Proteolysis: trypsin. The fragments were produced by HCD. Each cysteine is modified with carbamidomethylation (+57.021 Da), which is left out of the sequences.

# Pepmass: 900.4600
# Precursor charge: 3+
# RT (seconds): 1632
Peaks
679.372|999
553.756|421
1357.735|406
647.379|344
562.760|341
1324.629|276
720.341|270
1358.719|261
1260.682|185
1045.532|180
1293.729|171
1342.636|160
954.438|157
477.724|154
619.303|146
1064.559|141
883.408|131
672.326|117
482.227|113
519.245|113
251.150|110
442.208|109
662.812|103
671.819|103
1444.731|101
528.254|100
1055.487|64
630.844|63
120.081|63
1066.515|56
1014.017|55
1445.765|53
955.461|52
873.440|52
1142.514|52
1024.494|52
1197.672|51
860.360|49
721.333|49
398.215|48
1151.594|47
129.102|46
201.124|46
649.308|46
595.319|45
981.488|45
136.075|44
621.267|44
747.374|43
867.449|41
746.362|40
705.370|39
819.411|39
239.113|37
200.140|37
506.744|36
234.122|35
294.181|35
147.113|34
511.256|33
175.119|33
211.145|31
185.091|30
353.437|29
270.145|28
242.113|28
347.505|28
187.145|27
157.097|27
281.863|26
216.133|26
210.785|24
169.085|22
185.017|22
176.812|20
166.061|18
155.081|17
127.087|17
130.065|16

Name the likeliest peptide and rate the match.
THSHSAVYATSLSPPVVEQIITSM[+15.9949]K
Estimated confidence: near certain, 99%

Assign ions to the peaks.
[(129.102, "y1-H2O"), (136.075, "immonium Y"), (147.113, "y1"), (157.097, "internal SP-CO"), (185.091, "internal SP"), (201.124, "internal SL"), (239.113, "b2"), (294.181, "internal PPV"), (442.208, "b8²⁺"), (477.724, "b9²⁺"), (482.227, "y4"), (519.245, "b10-H2O²⁺"), (528.254, "b10²⁺"), (562.760, "b11-H2O²⁺"), (595.319, "y5"), (619.303, "b12-H2O²⁺"), (621.267, "b6"), (630.844, "y11²⁺"), (662.812, "b13-H2O²⁺"), (671.819, "b13²⁺"), (672.326, "b13²⁺ isotope"), (679.372, "y12²⁺"), (720.341, "b7"), (883.408, "b8"), (954.438, "b9"), (1055.487, "b10"), (1064.559, "y9"), (1142.514, "b11"), (1151.594, "b22-NH3²⁺"), (1260.682, "y11"), (1324.629, "b13-H2O"), (1342.636, "b13"), (1357.735, "y12")]

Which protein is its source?
Serine palmitoyltransferase 2 (SPTLC2, O15270), residues 400 to 424.

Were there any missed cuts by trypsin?
Missed sites: 0.

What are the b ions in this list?
b2, b6, b7, b8, b9, b10, b11 and b13.

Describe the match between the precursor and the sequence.
The deviation from the calculated m/z of 900.4618 is -2.0 ppm.